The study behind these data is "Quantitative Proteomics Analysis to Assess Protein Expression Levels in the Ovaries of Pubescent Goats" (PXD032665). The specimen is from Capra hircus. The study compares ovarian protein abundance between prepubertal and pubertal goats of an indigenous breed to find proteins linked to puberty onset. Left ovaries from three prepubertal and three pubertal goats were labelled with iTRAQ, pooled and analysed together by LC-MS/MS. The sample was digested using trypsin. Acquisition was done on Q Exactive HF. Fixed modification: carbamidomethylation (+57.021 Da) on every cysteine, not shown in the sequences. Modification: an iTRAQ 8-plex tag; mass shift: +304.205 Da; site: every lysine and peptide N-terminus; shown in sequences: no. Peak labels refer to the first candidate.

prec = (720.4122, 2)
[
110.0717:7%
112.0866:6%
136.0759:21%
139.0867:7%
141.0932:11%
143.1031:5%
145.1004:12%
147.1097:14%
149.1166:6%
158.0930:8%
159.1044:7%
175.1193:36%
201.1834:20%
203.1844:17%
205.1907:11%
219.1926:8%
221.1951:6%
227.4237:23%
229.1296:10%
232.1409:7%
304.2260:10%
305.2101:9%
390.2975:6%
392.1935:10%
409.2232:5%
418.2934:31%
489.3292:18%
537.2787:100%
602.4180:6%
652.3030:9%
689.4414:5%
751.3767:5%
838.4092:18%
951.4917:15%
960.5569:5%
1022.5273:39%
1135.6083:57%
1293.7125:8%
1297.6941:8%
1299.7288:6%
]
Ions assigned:
y1	175.1193
y3	409.2232
y5	537.2787
y6	652.3030
y7	751.3767
y8	838.4092
y9	951.4917
y10	1022.5273
b1	418.2934
b2	489.3292
b3	602.4180
b4	689.4414
b7	960.5569
y1-NH3	158.0930
y2-NH3	229.1296
y3-NH3	392.1935
a1	390.2975
Imm-R-NH3	112.0866
Imm-Y	136.0759
whole tag	305.2101
Rank 1: LALSVDGAYAR, 0.99
Modifications: only the fixed ones
Chemical formula: C57[13C]7H106N17[15N]O19
Error: +0.8 ppm
Bond coverage: 9 of 10
Measured neutral mass: 1438.810 Da